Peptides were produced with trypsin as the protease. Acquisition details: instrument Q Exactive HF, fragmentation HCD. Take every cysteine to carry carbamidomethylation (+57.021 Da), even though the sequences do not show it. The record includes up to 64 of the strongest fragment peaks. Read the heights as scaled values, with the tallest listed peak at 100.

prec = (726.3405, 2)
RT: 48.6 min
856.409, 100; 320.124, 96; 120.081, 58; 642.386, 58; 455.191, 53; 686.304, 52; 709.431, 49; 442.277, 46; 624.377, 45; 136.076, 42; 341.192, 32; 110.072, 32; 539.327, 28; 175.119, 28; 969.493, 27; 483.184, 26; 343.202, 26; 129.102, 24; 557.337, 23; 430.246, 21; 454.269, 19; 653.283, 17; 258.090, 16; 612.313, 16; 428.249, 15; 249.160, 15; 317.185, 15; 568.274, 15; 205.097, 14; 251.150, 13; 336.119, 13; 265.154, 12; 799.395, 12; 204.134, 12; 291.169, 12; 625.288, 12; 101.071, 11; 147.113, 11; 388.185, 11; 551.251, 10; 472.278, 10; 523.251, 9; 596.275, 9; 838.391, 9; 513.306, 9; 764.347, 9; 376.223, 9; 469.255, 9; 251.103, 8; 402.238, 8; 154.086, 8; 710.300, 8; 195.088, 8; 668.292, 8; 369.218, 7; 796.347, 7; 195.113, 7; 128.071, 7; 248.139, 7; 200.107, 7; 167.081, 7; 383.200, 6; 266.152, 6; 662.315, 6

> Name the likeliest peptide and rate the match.
FGDYIGIGCGAHGK, probability 0.99

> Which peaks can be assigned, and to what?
[(110.07, "imm(H)"), (120.08, "imm(F)"), (129.10, "y1-H2O"), (136.08, "imm(Y)"), (147.11, "y1"), (195.09, "int(HG)"), (204.13, "y2"), (205.10, "b2"), (320.12, "b3"), (336.12, "int(GDY)"), (341.19, "y3"), (455.19, "a4"), (469.26, "y5"), (483.18, "b4"), (568.27, "a5"), (596.28, "b5"), (686.30, "y7"), (799.40, "y8"), (856.41, "y9"), (969.49, "y10")]